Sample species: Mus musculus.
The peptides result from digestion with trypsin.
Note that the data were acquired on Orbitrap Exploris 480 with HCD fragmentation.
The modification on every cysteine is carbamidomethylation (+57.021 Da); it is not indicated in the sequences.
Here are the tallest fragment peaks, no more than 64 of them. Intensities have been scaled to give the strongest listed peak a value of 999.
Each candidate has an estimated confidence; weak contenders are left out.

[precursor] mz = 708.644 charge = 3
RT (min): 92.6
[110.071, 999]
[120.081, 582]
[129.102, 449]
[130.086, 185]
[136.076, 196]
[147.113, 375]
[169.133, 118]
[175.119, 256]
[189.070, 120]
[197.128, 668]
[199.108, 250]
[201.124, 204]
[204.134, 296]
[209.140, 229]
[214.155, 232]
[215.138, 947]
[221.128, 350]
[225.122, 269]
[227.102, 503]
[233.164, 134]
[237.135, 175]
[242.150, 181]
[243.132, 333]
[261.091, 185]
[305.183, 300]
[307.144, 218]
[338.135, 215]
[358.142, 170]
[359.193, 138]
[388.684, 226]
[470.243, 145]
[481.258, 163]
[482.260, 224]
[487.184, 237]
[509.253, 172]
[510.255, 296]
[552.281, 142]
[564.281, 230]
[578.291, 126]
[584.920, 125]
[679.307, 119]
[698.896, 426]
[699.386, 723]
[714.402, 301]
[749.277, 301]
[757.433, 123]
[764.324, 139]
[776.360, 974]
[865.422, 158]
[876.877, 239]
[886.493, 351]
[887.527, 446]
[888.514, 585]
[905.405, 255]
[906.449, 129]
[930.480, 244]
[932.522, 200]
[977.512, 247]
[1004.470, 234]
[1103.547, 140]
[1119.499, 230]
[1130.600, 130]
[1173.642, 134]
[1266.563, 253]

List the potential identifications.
{"ELEPEMEFDVEPDKECK": "confident, 99%"}

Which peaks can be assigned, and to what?
776.360 y6; 215.138 a2; 120.081 imm F; 129.102 y1-H2O; 147.113 y1; 243.132 b2; 749.277 internal PEMEFD; 225.122 b2-H2O; 905.405 y7; 1266.563 y10; 876.877 y14 2+; 487.184 internal EPEM; 1004.470 y8; 564.281 y4; 1119.499 y9; 388.684 y6 2+; 307.144 y2; 130.086 y1-NH3; 358.142 internal PEM; 584.920 y14 3+; 679.307 y5